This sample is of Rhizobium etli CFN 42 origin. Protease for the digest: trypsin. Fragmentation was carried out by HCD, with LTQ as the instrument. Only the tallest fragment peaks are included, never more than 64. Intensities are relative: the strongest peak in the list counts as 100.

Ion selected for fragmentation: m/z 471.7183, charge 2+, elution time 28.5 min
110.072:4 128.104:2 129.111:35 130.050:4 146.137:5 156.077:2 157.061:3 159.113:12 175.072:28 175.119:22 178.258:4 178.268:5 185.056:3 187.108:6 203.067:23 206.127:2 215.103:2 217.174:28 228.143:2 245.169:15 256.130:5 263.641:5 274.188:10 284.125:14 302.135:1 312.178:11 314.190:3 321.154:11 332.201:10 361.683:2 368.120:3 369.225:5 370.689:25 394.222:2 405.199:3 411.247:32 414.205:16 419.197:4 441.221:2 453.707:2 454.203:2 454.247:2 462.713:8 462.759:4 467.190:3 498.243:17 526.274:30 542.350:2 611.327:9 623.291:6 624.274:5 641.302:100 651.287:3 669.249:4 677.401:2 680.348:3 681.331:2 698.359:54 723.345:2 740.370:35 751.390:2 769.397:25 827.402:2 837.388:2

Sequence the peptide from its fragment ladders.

Charge 2+ and m/z 471.7183 put the neutral mass of the precursor at 941.422 Da.

The y ladder begins at 19.018 (water plus a proton) and is read from the C-terminus:
y1 175.119: +156.101 = R
y2 274.188: +99.069 = V
y3 411.247: +137.059 = H
y4 526.274: +115.027 = D
y5 641.302: +115.028 = D
y6 740.370: +99.068 = V
y7 827.402: +87.032 = S
Step from the final y ion to the whole peptide (MH+): 115.03 = D

b series read N-terminus first; origin at a proton (1.007):
b2 203.067: +202.060 = a gap (could be A + M, or D + S, in either order)
b3 302.135: +99.068 = V
b 669.249: +367.114 = an unassigned stretch
Last b -> MH+ - H2O (whole peptide): 255.17 = a gap (could be R + V, in either order)

The matched peptide is DSVDDHVR, calculated mass 941.420 Da.

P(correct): 99%
Assigned peaks: 110.072 (immonium H), 159.113 (int SV-CO), 175.072 (a2+), 175.119 (y1+), 185.056 (b2-H2O+), 187.108 (int SV), 203.067 (b2+), 215.103 (int VD), 263.641 (y4++), 274.188 (y2+), 284.125 (b3-H2O+), 302.135 (b3+), 321.154 (y5++), 361.683 (y6-H2O++), 368.120 (int DDH), 370.689 (y6++), 394.222 (y3-NH3+), 405.199 (y7-H2O++), 411.247 (y3+), 414.205 (y7++), 462.713 (parent-H2O++), 467.190 (int VDDH), 526.274 (y4+), 623.291 (y5-H2O+), 624.274 (y5-NH3+), 641.302 (y5+), 669.249 (b6+), 723.345 (y6-NH3+), 740.370 (y6+), 827.402 (y7+)